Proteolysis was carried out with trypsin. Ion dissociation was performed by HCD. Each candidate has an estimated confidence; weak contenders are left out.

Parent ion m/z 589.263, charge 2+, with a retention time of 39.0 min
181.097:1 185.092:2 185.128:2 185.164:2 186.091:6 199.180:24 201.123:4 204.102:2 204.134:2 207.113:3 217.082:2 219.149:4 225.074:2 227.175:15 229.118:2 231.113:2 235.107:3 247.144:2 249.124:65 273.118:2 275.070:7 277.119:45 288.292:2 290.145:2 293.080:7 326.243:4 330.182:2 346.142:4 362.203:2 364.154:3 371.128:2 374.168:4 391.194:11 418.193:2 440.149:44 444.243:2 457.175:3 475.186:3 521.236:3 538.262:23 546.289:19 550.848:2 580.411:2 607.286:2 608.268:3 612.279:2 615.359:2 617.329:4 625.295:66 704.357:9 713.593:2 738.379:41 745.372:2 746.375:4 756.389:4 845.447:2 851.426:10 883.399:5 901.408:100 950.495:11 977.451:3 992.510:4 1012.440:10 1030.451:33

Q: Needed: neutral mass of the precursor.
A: (m/z − 1.00728) × 2 = 1176.511 Da.

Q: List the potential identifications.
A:
1. FEM[Dioxidation]LSFTDR: 0.90

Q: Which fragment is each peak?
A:
  290.145 y(2) +DR
  391.194 y(3) +T
  538.262 y(4) +F
  625.295 y(5) +S
  738.379 y(6) +L
  901.408 y(7) +M[Dioxidation]
  1030.451 y(8) +E
  277.119 b(2) +FE
  440.149 b(3) +M[Dioxidation]
  273.118 y(2)-NH3
  374.168 y(3)-NH3
  521.236 y(4)-NH3
  607.286 y(5)-H2O
  608.268 y(5)-NH3
  883.399 y(7)-H2O
  1012.440 y(8)-H2O
  249.124 a(2)
  201.123 int. LS
  207.113 int. SF-CO
  217.082 int. TD
  235.107 int. SF
  275.070 int. EM[Dioxidation]-H2O
  293.080 int. EM[Dioxidation]
  346.142 int. M[Dioxidation]LS-H2O
  364.154 int. M[Dioxidation]LS